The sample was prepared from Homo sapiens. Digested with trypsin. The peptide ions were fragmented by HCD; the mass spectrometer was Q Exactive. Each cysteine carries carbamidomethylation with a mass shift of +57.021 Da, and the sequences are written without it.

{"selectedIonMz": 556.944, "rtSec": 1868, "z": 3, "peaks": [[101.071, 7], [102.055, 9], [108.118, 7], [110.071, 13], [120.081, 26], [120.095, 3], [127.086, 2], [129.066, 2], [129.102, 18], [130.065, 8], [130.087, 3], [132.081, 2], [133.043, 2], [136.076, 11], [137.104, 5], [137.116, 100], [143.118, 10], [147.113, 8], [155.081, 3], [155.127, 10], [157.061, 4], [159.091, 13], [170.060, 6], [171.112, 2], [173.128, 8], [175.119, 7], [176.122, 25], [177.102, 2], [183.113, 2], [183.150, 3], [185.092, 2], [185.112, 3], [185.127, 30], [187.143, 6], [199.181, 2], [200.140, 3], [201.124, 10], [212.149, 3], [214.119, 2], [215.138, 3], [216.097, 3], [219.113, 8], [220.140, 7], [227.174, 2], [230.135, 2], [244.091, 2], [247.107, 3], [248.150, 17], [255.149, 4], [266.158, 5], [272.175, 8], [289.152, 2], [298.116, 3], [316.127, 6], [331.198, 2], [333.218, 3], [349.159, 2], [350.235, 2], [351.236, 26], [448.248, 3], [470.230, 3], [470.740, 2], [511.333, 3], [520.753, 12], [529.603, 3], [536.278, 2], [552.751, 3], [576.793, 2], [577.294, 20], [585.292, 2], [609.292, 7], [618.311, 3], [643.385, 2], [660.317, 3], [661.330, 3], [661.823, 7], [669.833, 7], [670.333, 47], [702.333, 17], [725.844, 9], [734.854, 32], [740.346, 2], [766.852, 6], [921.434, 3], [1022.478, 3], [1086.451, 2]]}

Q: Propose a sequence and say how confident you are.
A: K[+8.0142]EWLTNFM[+15.9949]EDR[+10.0083]R[+10.0083] [99%]

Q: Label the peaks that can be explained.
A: {"102.055": "immonium E", "120.081": "immonium F", "159.091": "immonium W", "176.122": "y2^2", "185.127": "y1", "248.150": "b2-H2O", "266.158": "b2", "289.152": "y4-H2O^2", "351.236": "y2", "448.248": "y3-H2O", "520.753": "y8-CH4SO^2", "552.751": "y8^2", "577.294": "y4-H2O", "609.292": "y9^2", "670.333": "y10-CH4SO^2", "702.333": "y10^2", "734.854": "y11-CH4SO^2", "766.852": "y11^2"}

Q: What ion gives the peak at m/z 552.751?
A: m/z 552.751 corresponds to y8^2, i.e. the last 8 residues (TNFMEDRR), charge 2+.